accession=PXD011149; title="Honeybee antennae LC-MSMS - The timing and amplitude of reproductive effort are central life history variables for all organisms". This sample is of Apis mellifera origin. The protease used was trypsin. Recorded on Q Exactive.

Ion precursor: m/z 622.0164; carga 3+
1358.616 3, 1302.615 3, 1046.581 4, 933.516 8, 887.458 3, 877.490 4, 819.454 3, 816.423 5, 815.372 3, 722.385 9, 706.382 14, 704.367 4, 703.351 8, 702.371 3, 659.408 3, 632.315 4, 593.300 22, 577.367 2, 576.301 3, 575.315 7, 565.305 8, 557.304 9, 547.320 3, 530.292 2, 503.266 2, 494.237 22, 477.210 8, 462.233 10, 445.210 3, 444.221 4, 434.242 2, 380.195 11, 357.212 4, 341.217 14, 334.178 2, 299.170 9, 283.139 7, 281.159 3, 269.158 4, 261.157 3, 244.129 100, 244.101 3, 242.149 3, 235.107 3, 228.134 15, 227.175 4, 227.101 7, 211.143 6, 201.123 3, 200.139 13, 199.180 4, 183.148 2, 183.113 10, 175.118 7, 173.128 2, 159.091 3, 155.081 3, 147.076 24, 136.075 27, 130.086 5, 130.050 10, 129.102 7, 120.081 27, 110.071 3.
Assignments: y(1) = 147.076, y(2) = 244.129, y(3) = 357.212, b(2) = 228.134, b(3) = 299.170, b(4) = 462.233, b(5) = 575.315, y(1)-NH3 = 130.050, y(2)-NH3 = 227.101, b(3)-H2O = 281.159, b(4)-H2O = 444.221, b(4)-NH3 = 445.210, b(5)-H2O = 557.304, a(2) = 200.139, a(5) = 547.320, internal PG = 155.081, internal LP-CO = 183.148, internal LL-CO = 199.180, internal LP = 211.143, internal LL = 227.175, internal AY = 235.107, internal PGQ = 283.139, internal LLN = 341.217, internal PPGQ = 380.195, internal PPGQN = 494.237, internal PPGQNV = 593.300, imm Y = 136.075
Candidates:
1) QVAYLPPGQNVLLNLPQ - 0.90
Modifications: none
Calculated monoisotopic mass: 1863.0254 Da
Explained intensity: 64%
Backbone bonds with an ion: 7 of 16
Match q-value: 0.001
Protein: Prohibitin (408412, A0A7M7GMA7)
Species: Apis mellifera
Measured neutral mass: 1863.027 Da
Order not fixed by the main ion series: Q1-V2, P6-N14